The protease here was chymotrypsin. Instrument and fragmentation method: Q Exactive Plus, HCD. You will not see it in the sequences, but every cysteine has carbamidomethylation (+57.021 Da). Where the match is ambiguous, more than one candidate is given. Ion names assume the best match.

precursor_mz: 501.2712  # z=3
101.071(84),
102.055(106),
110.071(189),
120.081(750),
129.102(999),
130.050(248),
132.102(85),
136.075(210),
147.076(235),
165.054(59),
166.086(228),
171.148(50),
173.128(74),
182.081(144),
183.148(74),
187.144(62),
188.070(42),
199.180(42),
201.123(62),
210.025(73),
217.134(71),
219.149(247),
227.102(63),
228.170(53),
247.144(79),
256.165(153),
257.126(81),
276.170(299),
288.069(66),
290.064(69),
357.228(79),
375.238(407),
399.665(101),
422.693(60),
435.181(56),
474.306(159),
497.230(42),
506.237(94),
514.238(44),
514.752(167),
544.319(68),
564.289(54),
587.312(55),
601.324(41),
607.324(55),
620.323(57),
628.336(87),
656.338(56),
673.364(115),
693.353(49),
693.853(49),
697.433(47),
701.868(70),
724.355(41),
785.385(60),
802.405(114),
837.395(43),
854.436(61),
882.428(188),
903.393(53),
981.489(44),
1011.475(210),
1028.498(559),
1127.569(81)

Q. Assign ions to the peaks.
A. 120.081 -> imm F; 1028.498 -> y8; 375.238 -> b3; 276.170 -> int. FK; 130.050 -> y1-NH3; 219.149 -> a2; 147.076 -> y1; 1011.475 -> y8-NH3; 514.752 -> y8(2+); 474.306 -> b4; 673.364 -> y5; 802.405 -> y6; 102.055 -> imm E; 506.237 -> y8-NH3(2+); 628.336 -> y10(2+); 101.071 -> imm Q; 1127.569 -> y9; 257.126 -> y2-H2O; 357.228 -> b3-H2O; 247.144 -> b2; 701.868 -> y11(2+); 544.319 -> y4; 227.102 -> int. PE; 785.385 -> y6-NH3; 656.338 -> y5-NH3; 564.289 -> y9(2+); 228.170 -> int. KV; 693.853 -> y11-NH3(2+)+i; 693.353 -> y11-NH3(2+)

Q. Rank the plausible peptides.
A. VFKVPEEERLQQ
Confidence: high, 99%

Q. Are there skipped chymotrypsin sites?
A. 2, namely after F2 and L10.

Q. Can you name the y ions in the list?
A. y1, y4, y5, y6, y8, y9, y10 and y11.

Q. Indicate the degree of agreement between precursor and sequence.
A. The calculated m/z equals 501.2718; accordingly, the error equals -1.2 ppm.

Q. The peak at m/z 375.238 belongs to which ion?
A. m/z: 375.238 | Ion: b3 | Description: the first 3 residues (VFK), charge 1+